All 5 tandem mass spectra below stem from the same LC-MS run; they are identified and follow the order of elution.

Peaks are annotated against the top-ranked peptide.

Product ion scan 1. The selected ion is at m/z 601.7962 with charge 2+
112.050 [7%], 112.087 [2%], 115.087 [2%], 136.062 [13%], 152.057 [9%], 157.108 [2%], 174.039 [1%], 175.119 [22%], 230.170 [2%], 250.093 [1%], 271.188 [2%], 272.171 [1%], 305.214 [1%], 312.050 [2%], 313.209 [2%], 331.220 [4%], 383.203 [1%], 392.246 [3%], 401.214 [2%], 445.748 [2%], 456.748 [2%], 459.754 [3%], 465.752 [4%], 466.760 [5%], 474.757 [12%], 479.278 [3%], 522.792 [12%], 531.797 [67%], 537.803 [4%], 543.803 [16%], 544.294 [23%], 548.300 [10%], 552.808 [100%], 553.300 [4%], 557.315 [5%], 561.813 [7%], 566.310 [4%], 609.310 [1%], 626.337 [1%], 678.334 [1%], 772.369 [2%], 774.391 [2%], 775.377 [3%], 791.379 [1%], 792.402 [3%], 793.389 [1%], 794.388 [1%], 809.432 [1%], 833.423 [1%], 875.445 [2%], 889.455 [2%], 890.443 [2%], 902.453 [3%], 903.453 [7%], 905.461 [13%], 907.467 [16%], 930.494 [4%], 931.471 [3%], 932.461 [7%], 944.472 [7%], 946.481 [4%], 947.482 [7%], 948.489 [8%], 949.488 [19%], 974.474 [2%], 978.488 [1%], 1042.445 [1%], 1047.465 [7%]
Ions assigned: 552.808 (parent-H3PO4²⁺); 175.119 (y1); 548.300 (b3-H3PO4); 557.315 (y4); 930.494 (b6-H3PO4); 331.220 (y2); 465.752 (b6-H3PO4²⁺); 392.246 (b1); 479.278 (b2); 774.391 (b5-H3PO4); 112.087 (immonium R-NH3); 313.209 (y2-H2O); 157.108 (y1-H2O); 626.337 (y5-H3PO4); 383.203 (int PER); 305.214 (intact tag)
First choice: (tmtpro)-SSS(ph)PERR
How sure: 0.98

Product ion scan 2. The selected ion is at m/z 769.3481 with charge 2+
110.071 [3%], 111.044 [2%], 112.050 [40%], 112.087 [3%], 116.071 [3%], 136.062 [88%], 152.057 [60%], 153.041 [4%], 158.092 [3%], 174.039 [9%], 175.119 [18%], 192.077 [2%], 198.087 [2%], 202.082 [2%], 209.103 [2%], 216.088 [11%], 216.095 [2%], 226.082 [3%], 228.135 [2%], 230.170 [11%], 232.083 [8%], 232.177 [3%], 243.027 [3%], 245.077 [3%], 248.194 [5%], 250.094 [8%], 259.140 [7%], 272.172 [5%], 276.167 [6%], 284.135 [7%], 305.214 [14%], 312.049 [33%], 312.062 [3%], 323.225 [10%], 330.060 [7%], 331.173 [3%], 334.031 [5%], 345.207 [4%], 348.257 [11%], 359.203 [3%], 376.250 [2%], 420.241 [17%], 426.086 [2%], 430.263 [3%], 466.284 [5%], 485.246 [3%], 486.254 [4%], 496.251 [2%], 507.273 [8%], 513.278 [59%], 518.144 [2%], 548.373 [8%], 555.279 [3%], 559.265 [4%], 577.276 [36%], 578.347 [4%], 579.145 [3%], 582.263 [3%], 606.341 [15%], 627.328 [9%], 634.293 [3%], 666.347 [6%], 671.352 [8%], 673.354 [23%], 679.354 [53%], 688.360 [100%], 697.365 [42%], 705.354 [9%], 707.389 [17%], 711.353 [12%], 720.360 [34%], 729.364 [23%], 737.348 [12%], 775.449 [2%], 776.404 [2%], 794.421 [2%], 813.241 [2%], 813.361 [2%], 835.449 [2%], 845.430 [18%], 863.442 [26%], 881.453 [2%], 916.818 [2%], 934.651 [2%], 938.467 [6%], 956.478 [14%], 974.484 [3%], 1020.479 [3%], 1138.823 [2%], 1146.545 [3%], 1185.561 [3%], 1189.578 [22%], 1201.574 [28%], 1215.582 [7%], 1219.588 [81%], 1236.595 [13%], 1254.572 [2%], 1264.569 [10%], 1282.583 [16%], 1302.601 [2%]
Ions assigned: 513.278 (y5-CH4SO); 577.276 (y5); 720.360 (parent-H3PO4²⁺); 863.442 (b6-H3PO4); 175.119 (y1); 707.389 (b4); 420.241 (b1); 606.341 (b3); 305.214 (intact tag); 737.348 (parent-CH4SO²⁺); 507.273 (b2); 259.140 (y2-NH3); 276.167 (y2); 578.347 (a3); 559.265 (y5-H2O); 112.087 (immonium R-NH3); 1020.479 (y10-H3PO4); 359.203 (y3-CH4SO); 158.092 (y1-NH3); 776.404 (b5-H2O); 794.421 (b5)
First choice: (tmtpro)-DSVTSS(ph)PGM(ox)TR
How sure: 0.98

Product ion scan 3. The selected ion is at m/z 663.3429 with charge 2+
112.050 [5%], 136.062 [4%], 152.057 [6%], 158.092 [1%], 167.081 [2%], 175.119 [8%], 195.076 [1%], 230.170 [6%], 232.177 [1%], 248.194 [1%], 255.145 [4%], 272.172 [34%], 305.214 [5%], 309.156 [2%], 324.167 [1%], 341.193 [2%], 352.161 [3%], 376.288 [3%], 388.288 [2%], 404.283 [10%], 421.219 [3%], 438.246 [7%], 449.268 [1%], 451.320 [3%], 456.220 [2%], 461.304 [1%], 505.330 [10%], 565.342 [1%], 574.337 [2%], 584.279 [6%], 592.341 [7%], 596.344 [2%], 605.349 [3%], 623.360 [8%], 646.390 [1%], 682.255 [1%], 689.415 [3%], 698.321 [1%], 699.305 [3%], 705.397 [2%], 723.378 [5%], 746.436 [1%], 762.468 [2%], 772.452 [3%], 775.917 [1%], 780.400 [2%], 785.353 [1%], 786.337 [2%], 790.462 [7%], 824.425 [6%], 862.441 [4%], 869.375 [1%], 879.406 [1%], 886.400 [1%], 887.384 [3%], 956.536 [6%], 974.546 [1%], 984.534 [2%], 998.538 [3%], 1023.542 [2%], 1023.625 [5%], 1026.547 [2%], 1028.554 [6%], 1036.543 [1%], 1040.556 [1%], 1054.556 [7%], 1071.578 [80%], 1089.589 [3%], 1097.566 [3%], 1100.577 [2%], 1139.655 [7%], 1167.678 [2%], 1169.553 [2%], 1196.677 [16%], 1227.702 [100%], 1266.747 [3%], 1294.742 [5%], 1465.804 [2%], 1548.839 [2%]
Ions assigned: 272.172 (y2); 404.283 (b1); 505.330 (b2); 175.119 (y1); 438.246 (y4-H3PO4); 790.462 (b5); 824.425 (y8-H3PO4); 956.536 (b7-H3PO4); 723.378 (y7-H3PO4); 305.214 (intact tag); 255.145 (y2-NH3); 772.452 (b5-H2O); 689.415 (b4); 376.288 (a1); 762.468 (a5); 341.193 (y3-H3PO4); 158.092 (y1-NH3)
First choice: (tmtpro)-VTPSTPS(ph)PR
How sure: 0.99

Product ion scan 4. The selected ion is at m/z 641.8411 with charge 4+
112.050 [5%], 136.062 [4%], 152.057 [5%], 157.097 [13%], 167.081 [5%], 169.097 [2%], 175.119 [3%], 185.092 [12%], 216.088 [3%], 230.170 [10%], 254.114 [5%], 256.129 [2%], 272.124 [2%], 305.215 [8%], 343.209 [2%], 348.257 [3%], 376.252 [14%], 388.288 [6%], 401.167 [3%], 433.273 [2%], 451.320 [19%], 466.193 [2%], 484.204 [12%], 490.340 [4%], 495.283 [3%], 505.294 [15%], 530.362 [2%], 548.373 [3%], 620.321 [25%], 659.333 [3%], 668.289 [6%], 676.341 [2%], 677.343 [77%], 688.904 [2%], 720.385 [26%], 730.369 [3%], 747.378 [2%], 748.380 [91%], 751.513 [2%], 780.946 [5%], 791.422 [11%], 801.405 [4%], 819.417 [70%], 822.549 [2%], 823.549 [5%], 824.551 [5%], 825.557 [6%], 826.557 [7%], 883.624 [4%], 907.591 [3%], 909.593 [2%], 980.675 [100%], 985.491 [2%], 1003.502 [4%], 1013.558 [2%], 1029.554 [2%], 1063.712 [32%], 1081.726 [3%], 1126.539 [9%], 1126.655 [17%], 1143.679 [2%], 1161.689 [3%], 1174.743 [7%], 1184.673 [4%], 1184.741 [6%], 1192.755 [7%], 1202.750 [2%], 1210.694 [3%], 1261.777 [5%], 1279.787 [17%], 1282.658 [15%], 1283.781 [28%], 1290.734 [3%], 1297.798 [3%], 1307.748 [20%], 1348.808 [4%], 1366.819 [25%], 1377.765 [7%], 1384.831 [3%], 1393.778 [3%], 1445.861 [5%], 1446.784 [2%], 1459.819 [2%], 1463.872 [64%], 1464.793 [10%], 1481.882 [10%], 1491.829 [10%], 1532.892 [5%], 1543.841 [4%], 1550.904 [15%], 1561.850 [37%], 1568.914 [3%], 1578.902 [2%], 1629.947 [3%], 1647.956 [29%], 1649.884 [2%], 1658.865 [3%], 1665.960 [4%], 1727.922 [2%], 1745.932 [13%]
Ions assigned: 980.675 (y3); 748.380 (b5); 677.343 (b4); 819.417 (b6); 1463.872 (y8-H3PO4); 1561.850 (y8); 1063.712 (y4-H3PO4); 1647.956 (y10-H3PO4); 720.385 (a5); 620.321 (b3); 1366.819 (y7-H3PO4); 451.320 (y1); 1279.787 (y6-H3PO4); 1550.904 (y9-H3PO4); 505.294 (b2); 376.252 (b1); 1745.932 (y10); 157.097 (int PS-CO); 185.092 (int PS); 791.422 (a6); 1464.793 (y7); 305.215 (intact tag); 1192.755 (y5-H3PO4); 1377.765 (y6); 254.114 (int SPS-H2O); 167.081 (int PS-H2O); 1543.841 (y8-H2O); 1003.502 (b8); 883.624 (y2); 801.405 (b6-H2O); 1290.734 (y5); 1161.689 (y4); 348.257 (a1); 730.369 (y15³⁺); 659.333 (b4-H2O); 401.167 (int PSSE); 272.124 (int SPS); 1143.679 (y4-H2O); 985.491 (b8-H2O); 1446.784 (y7-H2O); 1727.922 (y10-H2O); 530.362 (int PK(tmtpro)); 256.129 (int APS); 169.097 (int AP)
First choice: (tmtpro)-AEDGAAPSPSSET(ph)PK(tmtpro)K(tmtpro)
How sure: 0.98

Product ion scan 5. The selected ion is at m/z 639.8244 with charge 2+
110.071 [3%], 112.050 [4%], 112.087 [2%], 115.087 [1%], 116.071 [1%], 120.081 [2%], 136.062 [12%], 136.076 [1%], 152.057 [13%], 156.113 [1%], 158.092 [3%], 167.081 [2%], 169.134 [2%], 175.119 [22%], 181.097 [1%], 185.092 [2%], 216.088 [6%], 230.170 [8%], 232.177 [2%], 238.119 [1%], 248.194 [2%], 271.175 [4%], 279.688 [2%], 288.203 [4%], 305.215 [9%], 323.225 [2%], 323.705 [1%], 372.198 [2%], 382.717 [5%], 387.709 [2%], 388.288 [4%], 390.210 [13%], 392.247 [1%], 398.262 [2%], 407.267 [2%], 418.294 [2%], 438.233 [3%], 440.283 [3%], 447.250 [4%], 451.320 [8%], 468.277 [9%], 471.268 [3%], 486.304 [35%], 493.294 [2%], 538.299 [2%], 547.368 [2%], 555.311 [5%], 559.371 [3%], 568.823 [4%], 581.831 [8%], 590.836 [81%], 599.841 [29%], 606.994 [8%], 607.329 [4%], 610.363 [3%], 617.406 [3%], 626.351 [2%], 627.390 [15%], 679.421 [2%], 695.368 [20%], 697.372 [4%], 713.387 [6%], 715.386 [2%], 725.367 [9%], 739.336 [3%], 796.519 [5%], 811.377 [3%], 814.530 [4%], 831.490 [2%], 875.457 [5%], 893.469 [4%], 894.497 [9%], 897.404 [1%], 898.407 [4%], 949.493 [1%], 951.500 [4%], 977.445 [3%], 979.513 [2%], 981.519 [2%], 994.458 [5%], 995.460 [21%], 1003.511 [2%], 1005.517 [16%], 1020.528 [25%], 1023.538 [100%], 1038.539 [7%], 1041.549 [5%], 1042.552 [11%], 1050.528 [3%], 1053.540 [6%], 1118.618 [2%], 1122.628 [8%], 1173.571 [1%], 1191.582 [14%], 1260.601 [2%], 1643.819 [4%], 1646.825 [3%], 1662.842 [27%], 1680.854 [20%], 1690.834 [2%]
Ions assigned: 590.836 (parent-H3PO4²⁺); 486.304 (y4); 175.119 (y1); 695.368 (b4-H3PO4); 305.215 (intact tag); 468.277 (b1); 555.311 (b2); 271.175 (y2-NH3); 288.203 (y2); 893.469 (b6-H3PO4); 158.092 (y1-NH3); 440.283 (a1); 811.377 (y7); 626.351 (b3); 112.087 (immonium R-NH3); 136.076 (immonium Y)
First choice: (tmtpro)-YSAS(ph)PTLR
How sure: 0.99

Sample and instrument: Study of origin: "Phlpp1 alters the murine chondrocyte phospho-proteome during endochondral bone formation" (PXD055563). Species of origin: Mus musculus. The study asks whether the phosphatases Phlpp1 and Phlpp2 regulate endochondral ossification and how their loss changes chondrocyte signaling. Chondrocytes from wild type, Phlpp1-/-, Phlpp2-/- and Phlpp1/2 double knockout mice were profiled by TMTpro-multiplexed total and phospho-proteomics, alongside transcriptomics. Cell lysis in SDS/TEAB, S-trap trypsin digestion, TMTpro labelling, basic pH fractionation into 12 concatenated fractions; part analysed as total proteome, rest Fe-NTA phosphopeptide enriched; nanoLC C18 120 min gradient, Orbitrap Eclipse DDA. Conditions of this sample: material: chondrocytes; extract: phosphopeptide enriched (Fe-NTA); fraction: 06. Proteins were digested with trypsin.